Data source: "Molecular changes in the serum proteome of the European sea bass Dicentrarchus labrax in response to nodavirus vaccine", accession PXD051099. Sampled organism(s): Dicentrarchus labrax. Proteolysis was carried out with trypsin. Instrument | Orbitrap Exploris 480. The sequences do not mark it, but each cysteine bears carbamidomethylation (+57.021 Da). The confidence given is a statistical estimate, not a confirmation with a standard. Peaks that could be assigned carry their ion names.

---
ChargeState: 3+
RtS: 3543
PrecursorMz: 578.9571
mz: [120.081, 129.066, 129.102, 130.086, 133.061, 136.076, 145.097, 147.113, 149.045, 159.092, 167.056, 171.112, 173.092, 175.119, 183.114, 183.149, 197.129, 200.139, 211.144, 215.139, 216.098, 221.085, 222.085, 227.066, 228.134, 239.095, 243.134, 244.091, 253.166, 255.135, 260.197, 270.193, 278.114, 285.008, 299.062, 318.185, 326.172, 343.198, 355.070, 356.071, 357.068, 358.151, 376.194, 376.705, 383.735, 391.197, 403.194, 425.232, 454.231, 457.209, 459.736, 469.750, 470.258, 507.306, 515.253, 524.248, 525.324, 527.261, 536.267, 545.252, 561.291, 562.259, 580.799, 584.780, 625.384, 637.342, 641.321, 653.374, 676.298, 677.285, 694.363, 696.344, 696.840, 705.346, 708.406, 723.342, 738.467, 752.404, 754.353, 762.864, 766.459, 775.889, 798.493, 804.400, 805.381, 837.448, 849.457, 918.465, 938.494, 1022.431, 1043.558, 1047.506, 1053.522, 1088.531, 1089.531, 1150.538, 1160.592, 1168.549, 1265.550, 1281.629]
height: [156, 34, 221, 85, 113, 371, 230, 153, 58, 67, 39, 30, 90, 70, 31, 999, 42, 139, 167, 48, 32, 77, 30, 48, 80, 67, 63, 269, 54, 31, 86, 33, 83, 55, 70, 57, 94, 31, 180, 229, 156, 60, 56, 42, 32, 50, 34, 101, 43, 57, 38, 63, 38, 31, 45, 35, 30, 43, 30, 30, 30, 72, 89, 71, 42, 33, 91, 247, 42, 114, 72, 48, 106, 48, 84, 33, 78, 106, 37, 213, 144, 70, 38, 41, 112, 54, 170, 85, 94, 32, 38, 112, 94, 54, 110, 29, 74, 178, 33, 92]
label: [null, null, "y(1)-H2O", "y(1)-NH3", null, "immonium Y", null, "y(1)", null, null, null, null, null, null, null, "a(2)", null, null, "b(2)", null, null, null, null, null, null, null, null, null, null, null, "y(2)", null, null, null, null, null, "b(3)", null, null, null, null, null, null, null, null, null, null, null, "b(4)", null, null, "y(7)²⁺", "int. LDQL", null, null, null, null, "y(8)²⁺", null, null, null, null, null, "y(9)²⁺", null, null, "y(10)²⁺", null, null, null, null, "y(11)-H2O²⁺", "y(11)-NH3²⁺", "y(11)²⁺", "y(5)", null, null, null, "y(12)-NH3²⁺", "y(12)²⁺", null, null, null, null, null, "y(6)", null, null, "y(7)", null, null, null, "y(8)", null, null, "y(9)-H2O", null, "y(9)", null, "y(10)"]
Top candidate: (+26.02)-ALDQLDDTEYRELK - more likely than not
Observed mass: 1733.849 Da